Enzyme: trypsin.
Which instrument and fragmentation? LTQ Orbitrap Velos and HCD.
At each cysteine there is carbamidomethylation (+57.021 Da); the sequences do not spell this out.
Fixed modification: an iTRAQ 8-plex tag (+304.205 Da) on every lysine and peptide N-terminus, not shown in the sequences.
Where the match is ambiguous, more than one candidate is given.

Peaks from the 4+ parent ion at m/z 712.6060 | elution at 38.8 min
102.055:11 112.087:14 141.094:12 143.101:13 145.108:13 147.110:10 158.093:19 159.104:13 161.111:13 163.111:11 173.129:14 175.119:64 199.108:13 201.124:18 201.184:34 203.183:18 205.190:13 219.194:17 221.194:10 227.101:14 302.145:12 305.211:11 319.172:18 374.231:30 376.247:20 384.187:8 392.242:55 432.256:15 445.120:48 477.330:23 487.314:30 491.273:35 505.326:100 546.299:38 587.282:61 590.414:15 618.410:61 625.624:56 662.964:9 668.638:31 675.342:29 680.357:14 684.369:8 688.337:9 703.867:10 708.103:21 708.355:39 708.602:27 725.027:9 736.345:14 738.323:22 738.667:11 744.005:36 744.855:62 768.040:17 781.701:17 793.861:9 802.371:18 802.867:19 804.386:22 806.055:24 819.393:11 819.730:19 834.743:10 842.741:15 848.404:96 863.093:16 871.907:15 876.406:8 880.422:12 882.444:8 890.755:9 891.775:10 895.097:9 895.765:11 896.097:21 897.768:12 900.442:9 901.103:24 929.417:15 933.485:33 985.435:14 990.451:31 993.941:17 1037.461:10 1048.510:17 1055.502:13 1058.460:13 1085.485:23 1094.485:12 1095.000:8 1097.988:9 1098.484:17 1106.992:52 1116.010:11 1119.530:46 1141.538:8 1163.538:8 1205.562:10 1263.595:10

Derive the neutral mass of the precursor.
2846.395 Da, the result of (m/z minus 1.00728) times 4.

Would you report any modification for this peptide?
No, none.

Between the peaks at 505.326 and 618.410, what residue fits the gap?
A difference of 113.084 is observed; it matches leucine or isoleucine (L/I), residue mass 113.084.

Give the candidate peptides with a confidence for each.
1. SLLPEEDRDNVREGEEENLGSR: 0.99

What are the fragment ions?
y_1 175.119
y_3 319.172
y_4 432.256
y_5 546.299
y_6 675.342
y_7 804.386
y_9 990.451
y_13 2+ 744.855
y_14 2+ 802.371
y_15 2+ 880.422
y_15 3+ 587.282
y_16 3+ 625.624
y_17 3+ 668.638
y_19 3+ 744.005
y_20 3+ 781.701
y_21 3+ 819.393
b_1 392.242
b_2 505.326
b_3 618.410
b_9 2+ 680.357
b_16 3+ 725.027
b_17 3+ 768.040
b_18 3+ 806.055
b_21 3+ 891.775
y_1-NH3 158.093
y_3-NH3 302.145
y_13-NH3 2+ 736.345
y_14-NH3 2+ 793.861
y_15-NH3 2+ 871.907
y_16-NH3 2+ 929.417
y_17-NH3 2+ 993.941
y_18-NH3 2+ 1058.460
y_19-NH3 2+ 1106.992
y_20-NH3 2+ 1163.538
b_2-H2O 487.314
a_2 477.330
a_3 590.414
p-H2O 4+ 708.103
p-NH3 4+ 708.355
internal-PE-CO 199.108
internal-PE 227.101
imm(E) 102.055
imm(R-NH3) 112.087
intact tag 305.211
p-NH3 4+ isotope 708.602
y_14 2+ isotope 802.867
y_21 3+ isotope 819.730

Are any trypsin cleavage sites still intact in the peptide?
2, C-terminal to R8 and R12.

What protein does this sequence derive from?
FHF complex subunit HOOK-interacting protein 1B (Fhip1b, A0ABK0LEE8, Rattus norvegicus), residues 610 to 631.

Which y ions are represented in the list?
y1, y3, y4, y5, y6, y7, y9, y13, y14, y15, y16, y17, y19, y20 and y21.